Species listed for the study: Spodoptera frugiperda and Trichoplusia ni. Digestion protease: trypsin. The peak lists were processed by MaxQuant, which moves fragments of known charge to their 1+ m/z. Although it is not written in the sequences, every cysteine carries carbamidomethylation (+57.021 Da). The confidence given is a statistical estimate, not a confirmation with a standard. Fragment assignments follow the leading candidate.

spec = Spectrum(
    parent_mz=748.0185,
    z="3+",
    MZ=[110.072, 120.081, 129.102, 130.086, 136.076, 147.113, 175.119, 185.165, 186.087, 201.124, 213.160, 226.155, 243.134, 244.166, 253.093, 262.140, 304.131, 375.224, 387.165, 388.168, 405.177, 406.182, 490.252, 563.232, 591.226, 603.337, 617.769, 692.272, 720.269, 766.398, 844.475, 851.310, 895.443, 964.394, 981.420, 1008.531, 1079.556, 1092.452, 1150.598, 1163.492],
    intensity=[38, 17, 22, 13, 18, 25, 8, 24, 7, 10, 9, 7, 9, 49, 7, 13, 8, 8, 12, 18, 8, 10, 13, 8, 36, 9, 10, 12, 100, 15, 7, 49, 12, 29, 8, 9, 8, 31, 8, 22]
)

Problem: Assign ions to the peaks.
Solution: 720.27 is b6; 851.31 is b7; 110.07 is H immonium; 591.23 is b5; 1092.45 is b9; 964.39 is b8; 147.11 is y1; 129.10 is y1-H2O; 1163.49 is b10; 136.08 is Y immonium; 766.40 is y6; 130.09 is y1-NH3; 490.25 is y4; 262.14 is y2; 895.44 is y7; 692.27 is a6; 617.77 is b11++; 243.13 is internal LE; 603.34 is y5; 1008.53 is y8; 375.22 is y3; 1150.60 is y10; 563.23 is a5; 1079.56 is y9; 253.09 is b2

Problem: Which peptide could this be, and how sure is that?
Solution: HDSNHEMLQAALEYIDLDK - almost certain, 99%